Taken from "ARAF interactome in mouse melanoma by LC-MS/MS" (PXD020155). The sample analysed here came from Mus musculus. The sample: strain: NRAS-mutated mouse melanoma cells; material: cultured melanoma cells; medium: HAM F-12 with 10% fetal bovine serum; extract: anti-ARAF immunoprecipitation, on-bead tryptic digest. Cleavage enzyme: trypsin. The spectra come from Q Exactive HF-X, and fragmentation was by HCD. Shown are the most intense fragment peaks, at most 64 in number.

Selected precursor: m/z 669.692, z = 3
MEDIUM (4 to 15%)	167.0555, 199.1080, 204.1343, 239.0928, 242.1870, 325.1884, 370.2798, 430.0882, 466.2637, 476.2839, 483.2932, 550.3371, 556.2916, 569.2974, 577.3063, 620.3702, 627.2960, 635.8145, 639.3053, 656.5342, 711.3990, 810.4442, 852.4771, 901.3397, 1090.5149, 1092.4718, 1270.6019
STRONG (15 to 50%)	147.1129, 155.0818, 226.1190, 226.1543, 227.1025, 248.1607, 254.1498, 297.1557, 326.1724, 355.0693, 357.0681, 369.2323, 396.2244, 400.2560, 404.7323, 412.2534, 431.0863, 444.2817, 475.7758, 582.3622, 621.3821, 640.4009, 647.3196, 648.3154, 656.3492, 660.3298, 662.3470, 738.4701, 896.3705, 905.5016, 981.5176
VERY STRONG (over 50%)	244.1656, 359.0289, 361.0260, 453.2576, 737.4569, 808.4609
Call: KLKPQENGMEDPPVSLPK 0.99
Calculated monoisotopic mass: 2006.0507 Da
Share of listed intensity explained: 29%
Cleavages seen: 9 of 17
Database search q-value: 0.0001
Protein: Nucleolar protein 56 (Nop56, Q9D6Z1)
Residues: 483-500
Matched peaks:
147.1129 → y1
244.1656 → y2
444.2817 → y4
640.4009 → y6
737.4569 → y7
369.2323 → y7^2
852.4771 → y8
981.5176 → y9
242.1870 → b2
370.2798 → b3
1270.6019 → b11
635.8145 → b11^2
226.1543 → y2-H2O
569.2974 → b10-H2O^2
627.2960 → b11-NH3^2
Likely interfering peptide: QEQHEEEKAPEVSPAQPKPGVAAPPEVAPAPK (5+), giving y4 412.2534, y5 483.2932, y6 582.3622, y7 711.3990, y8 808.4609